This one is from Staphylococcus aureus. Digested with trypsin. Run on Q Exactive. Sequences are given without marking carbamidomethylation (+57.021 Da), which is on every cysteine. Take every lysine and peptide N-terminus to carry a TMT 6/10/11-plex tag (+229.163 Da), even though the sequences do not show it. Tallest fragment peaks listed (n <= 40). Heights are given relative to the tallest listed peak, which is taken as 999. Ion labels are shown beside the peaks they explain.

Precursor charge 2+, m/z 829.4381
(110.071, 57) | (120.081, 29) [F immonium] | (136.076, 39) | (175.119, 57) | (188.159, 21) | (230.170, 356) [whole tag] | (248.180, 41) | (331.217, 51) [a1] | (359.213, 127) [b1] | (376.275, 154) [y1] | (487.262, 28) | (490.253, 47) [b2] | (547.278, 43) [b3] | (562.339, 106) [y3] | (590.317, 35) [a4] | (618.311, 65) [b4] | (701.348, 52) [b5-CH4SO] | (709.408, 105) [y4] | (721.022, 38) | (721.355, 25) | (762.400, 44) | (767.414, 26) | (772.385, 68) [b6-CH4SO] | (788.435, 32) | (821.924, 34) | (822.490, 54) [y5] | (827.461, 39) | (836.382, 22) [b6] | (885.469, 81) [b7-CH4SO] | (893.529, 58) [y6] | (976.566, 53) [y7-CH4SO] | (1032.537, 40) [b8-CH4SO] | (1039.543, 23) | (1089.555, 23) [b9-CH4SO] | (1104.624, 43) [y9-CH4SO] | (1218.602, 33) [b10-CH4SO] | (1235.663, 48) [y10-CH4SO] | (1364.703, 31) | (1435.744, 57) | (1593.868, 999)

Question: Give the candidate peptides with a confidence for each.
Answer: EMGAM(ox)ALFGEK (confident, 99%)

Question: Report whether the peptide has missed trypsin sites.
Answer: None.

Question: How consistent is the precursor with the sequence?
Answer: From the calculated m/z, 829.4383, an error of -0.3 ppm follows.

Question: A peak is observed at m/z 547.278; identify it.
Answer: mz=547.278; ion=b3; description=the first 3 residues (EMG), charge 1+